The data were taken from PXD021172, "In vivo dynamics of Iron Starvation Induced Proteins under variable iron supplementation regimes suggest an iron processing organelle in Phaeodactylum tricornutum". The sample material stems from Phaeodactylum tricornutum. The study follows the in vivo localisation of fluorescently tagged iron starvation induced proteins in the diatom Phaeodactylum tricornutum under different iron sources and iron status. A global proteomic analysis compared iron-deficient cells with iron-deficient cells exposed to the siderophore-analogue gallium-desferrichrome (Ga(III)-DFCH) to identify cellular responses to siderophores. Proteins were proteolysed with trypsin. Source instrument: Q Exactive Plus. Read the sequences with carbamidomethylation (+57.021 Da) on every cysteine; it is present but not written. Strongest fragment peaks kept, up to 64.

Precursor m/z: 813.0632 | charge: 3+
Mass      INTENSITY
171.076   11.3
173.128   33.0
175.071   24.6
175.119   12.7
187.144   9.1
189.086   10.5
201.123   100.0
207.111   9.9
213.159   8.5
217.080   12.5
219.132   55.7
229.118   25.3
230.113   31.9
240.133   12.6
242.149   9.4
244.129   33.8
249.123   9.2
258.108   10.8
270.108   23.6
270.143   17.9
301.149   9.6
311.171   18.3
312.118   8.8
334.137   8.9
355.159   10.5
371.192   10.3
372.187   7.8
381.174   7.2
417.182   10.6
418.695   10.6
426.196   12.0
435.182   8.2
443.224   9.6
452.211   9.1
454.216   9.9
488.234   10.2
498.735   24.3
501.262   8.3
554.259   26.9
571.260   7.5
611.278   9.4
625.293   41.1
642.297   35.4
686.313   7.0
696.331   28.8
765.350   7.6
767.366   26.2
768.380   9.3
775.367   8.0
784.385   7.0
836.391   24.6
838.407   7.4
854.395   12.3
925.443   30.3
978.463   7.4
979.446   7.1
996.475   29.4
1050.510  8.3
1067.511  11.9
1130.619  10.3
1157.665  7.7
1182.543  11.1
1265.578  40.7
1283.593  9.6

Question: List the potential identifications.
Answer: [Gln->pyro-Glu]-QKDQAAAASAAADTISTLDAFTSSL
Confidence: secure, 99%

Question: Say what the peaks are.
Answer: 171.076 [internal-ST-H2O]; 175.071 [internal-SS]; 189.086 [internal-ST]; 201.123 [y2-H2O+]; 217.080 [internal-DT]; 219.132 [y2+]; 229.118 [internal-LD]; 230.113 [internal-AAS]; 240.133 [b2+]; 244.129 [internal-KD]; 249.123 [internal-FT]; 258.108 [internal-AAD]; 301.149 [internal-AAAS]; 334.137 [internal-DAF]; 355.159 [b3+]; 372.187 [internal-KDQ]; 418.695 [b9-H2O++]; 443.224 [internal-KDQA]; 454.216 [b10-H2O++]; 498.735 [b11++]; 554.259 [b5+]; 625.293 [b6+]; 642.297 [b14++]; 696.331 [b7+]; 767.366 [b8+]; 836.391 [b9-H2O+]; 854.395 [b9+]; 925.443 [b10+]; 978.463 [b11-H2O+]; 979.446 [b11-NH3+]; 996.475 [b11+]; 1067.511 [b12+]; 1182.543 [b13+]; 1265.578 [b14-H2O+]; 1283.593 [b14+]

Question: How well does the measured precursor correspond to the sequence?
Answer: m/z (calc) = 813.0625; error = +0.9 ppm.